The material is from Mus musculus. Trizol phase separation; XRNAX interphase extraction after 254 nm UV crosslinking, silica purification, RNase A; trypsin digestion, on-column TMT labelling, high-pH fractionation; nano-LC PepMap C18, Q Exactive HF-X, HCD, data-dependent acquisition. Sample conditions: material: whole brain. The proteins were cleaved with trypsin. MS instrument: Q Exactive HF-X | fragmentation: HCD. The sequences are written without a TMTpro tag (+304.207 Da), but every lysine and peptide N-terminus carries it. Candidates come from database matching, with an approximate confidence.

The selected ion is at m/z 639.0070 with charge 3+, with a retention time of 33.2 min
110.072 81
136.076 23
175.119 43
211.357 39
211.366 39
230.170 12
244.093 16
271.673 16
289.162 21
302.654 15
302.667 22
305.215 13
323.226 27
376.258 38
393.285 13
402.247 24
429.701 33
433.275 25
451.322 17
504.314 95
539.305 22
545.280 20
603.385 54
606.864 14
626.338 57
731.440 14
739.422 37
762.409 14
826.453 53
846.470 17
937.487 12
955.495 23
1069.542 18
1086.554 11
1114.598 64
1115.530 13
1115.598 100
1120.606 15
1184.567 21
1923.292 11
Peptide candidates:
#1 AQVQDNESLSHLNR, probability 0.99
Modified residues: only the fixed ones
Theoretical neutral mass: 1913.9880 Da
Precursor mass error: +5.8 ppm
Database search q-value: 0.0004
Protein: Golgin subfamily A member 2 (Golga2, Q921M4)
Protein's organism: Mus musculus
Observed mass: 1913.999 Da
Stretches of unproven order: A1-Q2
What each peak is:
110.072 81 imm. H
136.076 23 unassigned
175.119 43 y1
211.357 39 unassigned
211.366 39 unassigned
230.170 12 unassigned
244.093 16 QD internal
271.673 16 unassigned
289.162 21 y2
302.654 15 unassigned
302.667 22 unassigned
305.215 13 cleaved tag
323.226 27 unassigned
376.258 38 unassigned
393.285 13 unassigned
402.247 24 y3
429.701 33 unassigned
433.275 25 unassigned
451.322 17 unassigned
504.314 95 b2
539.305 22 y4
545.280 20 unassigned
603.385 54 b3
606.864 14 unassigned
626.338 57 y5
731.440 14 b4
739.422 37 y6
762.409 14 unassigned
826.453 53 y7
846.470 17 b5
937.487 12 y8-18
955.495 23 y8
1069.542 18 y9
1086.554 11 unassigned
1114.598 64 unassigned
1115.530 13 unassigned
1115.598 100 unassigned
1120.606 15 unassigned
1184.567 21 y10
1923.292 11 unassigned